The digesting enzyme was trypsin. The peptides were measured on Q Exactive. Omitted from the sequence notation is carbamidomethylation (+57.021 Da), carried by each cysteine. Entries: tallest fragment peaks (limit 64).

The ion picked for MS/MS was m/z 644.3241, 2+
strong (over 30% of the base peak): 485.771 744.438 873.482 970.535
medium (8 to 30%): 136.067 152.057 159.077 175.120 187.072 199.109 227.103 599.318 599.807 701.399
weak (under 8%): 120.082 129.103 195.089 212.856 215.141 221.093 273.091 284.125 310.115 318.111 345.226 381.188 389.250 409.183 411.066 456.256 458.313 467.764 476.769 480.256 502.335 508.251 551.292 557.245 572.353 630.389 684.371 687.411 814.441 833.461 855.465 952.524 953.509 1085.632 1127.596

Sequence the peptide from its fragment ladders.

The precursor at m/z 644.3241, charge 2+, has a neutral mass of 1286.634 Da.

y series, C-terminal end first, starting from the mass of water plus a proton (19.018):
y1 175.120: +156.102 = R
y3 389.250: +214.130 = a gap consistent with L/I + T
y4 502.335: +113.085 = L/I
y5 630.389: +128.054 = Q
y6 687.411: +57.022 = G
y7 744.438: +57.027 = G
y8 873.482: +129.044 = E
y9 970.535: +97.053 = P
From the last y ion up to MH+: 317.11 = a gap consistent with M + W

With a proton (1.007) as the starting point, the b ladder from the N-terminus reads:
b? 187.072: +186.065 = a gap consistent with W, or A + D, or E + G
b? 318.111: +131.039 = M

So far the sequence reads [186.065]MPEGGQL[214.130]R, with masses in place of the unread parts. I and L are not distinguished.

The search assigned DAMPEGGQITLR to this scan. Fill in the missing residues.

- DA: calculated 186.064, observed 186.065
- TL: calculated 214.132, observed 214.130
Peptide mass: 1286.629 Da (calculated).

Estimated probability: 0.99
Peak assignments:
- y9+, 970.54
- y9++, 485.77
- y7+, 744.44
- y8+, 873.48
- internal PE-CO, 199.11
- internal PE, 227.10
- b2+, 187.07
- y1+, 175.12
- a2+, 159.08
- y3+, 389.25
- y4+, 502.34
- y6+, 687.41
- internal PEG, 284.13
- y9-H2O++, 476.77
- y8-H2O+, 855.47
- y9-H2O+, 952.52
- internal IT, 215.14
- y9-NH3+, 953.51
- y10++, 551.29
- b3+, 318.11
- y5+, 630.39